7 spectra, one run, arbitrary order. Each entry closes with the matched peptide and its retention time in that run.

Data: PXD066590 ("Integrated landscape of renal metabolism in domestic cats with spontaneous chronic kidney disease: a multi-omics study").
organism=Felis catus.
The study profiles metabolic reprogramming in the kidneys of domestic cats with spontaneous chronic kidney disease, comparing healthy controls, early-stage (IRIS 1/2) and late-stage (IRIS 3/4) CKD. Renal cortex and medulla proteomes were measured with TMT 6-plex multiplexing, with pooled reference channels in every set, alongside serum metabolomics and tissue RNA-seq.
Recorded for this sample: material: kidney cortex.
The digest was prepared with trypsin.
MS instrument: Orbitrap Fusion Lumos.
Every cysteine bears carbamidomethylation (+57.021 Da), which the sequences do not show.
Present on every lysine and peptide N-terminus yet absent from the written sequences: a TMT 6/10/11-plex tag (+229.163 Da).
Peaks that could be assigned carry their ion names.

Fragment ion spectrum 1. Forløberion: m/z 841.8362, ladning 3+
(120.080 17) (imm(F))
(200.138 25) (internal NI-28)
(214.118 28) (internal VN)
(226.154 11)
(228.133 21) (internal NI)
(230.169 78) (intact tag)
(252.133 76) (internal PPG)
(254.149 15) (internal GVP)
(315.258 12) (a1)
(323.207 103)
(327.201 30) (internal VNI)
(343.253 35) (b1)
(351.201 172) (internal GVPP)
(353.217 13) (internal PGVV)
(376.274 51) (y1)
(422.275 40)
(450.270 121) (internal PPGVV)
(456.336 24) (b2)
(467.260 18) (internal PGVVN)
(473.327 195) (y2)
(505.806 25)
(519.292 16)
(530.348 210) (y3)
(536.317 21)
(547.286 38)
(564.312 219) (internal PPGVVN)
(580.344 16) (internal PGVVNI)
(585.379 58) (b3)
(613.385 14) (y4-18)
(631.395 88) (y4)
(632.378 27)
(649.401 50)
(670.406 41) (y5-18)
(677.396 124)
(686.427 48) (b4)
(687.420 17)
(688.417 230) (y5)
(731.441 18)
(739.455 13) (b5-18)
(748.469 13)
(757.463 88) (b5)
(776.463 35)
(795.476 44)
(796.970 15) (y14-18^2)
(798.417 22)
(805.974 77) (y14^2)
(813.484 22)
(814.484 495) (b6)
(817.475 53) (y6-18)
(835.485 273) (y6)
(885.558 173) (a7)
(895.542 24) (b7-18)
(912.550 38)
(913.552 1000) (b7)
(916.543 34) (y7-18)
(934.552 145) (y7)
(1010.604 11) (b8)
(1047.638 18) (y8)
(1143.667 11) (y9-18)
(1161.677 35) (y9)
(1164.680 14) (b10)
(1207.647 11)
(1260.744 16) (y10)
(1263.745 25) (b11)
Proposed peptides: {"LLETAGVPPGVVNIVFGTGPK": "99%"}
Elution time: 158.1 minutes

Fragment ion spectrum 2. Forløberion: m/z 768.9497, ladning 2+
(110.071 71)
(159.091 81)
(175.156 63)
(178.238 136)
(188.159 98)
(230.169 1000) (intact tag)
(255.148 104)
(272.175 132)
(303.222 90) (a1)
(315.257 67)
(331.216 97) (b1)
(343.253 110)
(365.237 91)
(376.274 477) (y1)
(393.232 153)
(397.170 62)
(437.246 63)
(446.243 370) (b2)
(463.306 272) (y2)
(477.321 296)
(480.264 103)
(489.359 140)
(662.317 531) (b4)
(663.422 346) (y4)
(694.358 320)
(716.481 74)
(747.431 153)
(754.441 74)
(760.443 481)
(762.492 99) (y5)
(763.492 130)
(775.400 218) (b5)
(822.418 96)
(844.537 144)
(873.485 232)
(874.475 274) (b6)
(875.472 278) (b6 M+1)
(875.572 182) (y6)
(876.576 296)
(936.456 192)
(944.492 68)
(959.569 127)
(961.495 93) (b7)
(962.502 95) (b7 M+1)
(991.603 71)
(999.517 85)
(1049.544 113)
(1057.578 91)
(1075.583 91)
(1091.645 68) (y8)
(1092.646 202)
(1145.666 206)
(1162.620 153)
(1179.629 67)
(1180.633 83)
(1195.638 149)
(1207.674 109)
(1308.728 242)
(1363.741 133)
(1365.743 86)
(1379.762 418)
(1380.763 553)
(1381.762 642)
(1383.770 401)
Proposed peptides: {"TDTDLVSLSK": "99%"}
Elution time: 94.7 minutes

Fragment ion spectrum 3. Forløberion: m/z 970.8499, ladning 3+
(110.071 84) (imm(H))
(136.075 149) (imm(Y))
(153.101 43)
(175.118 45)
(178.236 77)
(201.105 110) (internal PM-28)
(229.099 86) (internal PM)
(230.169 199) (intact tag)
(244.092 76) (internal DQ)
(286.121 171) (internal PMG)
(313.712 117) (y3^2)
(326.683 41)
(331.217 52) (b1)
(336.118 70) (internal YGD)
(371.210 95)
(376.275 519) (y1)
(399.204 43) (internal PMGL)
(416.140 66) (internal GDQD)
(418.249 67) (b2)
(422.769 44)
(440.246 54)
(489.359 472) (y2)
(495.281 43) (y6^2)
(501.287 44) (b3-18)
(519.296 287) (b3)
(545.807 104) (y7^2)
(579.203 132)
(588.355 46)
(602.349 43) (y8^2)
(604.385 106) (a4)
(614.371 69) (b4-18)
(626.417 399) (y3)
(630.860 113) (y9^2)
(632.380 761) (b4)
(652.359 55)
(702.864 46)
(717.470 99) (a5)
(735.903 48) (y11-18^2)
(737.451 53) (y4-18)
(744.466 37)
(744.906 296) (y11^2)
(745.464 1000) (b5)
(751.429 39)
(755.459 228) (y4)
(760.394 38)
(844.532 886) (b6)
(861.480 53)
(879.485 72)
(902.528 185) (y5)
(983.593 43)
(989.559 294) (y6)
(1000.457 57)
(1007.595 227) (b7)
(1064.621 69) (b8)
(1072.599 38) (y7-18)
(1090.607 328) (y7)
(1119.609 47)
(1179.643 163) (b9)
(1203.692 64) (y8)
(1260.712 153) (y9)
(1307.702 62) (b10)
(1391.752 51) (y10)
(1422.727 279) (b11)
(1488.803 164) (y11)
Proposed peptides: {"TSTLIVYGDQDPMGLTSFEHLK": "99%"}
Elution time: 144.8 minutes

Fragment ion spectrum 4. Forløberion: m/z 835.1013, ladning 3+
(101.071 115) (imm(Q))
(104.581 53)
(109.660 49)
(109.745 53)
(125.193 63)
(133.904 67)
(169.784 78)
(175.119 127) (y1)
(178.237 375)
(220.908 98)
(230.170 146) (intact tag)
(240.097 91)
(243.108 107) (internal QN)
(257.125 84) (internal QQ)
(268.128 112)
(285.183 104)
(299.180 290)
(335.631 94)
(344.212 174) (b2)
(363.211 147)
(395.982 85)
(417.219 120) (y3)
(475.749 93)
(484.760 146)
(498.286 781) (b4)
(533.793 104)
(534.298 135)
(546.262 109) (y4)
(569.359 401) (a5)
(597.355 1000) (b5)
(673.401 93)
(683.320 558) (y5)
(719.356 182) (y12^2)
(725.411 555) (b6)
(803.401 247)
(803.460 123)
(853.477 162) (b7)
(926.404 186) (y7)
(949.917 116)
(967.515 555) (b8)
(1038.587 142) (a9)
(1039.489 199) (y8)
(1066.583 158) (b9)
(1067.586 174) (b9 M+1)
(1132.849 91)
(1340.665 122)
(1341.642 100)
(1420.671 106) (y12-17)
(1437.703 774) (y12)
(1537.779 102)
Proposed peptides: {"GGPGVQQNVPSTLLQDHENQR": "99%"}
Elution time: 54.2 minutes

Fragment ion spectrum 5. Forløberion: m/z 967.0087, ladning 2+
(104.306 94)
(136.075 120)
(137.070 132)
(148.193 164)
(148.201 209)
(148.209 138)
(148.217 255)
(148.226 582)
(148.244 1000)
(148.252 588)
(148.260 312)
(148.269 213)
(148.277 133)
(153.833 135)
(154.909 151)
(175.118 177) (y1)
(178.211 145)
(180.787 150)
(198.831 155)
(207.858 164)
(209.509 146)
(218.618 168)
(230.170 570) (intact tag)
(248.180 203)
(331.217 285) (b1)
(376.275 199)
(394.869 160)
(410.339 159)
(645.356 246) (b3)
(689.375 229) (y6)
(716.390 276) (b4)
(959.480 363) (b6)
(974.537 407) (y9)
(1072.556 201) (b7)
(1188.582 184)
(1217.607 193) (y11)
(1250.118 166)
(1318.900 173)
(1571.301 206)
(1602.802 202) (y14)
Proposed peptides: {"TWQAQDLATPQAFAR": "99%"}
Elution time: 116.2 minutes

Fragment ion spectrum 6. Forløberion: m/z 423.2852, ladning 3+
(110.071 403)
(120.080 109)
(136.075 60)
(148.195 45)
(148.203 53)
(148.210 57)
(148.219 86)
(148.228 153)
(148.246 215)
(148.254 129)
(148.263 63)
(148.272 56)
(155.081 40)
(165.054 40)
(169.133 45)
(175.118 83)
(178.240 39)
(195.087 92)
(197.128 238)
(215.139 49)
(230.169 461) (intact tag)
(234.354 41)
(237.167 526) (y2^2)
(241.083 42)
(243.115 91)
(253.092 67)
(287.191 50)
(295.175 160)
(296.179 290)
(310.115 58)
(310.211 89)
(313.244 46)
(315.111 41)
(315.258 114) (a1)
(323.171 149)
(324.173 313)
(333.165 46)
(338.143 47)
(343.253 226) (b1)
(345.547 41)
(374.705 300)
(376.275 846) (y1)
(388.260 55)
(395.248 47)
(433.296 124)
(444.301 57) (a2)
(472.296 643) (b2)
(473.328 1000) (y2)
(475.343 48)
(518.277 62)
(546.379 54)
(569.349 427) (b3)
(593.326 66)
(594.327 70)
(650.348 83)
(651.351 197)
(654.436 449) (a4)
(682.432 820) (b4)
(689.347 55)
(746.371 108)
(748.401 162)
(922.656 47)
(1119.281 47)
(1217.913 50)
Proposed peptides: {"IEPLLPK": "95%"}
Elution time: 111.2 minutes

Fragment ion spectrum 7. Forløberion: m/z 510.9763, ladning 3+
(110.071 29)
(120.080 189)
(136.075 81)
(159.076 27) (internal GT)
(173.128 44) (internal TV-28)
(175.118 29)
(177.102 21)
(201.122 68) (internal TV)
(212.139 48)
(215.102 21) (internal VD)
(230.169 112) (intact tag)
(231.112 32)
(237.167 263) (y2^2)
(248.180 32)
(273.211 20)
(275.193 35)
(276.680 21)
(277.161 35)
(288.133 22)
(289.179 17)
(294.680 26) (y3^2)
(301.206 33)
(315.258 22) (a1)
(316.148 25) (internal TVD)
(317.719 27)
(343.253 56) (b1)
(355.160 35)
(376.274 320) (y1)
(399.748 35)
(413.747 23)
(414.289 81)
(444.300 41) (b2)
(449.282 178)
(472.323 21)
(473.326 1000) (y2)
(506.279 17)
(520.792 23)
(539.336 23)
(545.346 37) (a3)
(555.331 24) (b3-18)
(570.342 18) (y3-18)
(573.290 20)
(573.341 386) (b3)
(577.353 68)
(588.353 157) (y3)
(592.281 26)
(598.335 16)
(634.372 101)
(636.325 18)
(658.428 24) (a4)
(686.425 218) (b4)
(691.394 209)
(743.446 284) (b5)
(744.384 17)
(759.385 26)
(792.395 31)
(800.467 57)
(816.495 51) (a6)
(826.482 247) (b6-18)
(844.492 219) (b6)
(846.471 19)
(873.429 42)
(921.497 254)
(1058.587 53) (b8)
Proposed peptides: {"LTELGTVDPK": "99%"}
Elution time: 99.8 minutes